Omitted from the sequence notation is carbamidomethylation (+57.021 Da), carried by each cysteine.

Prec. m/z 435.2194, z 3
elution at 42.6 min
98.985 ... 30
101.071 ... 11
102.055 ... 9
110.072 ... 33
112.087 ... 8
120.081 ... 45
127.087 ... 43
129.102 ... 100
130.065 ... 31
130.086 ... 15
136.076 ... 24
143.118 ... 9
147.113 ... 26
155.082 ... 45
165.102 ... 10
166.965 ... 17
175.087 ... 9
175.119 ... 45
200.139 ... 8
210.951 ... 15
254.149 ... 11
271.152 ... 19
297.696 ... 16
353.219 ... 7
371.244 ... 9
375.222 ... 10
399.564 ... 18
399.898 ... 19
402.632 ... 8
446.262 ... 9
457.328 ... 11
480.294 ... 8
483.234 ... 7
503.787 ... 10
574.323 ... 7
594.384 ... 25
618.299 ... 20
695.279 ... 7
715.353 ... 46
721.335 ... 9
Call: none found
Observed mass: 1302.636 Da

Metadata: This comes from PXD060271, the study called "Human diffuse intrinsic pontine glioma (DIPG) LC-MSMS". Organism: Homo sapiens. The enzyme used for digestion was trypsin. Instrument and fragmentation method: Q Exactive HF, HCD.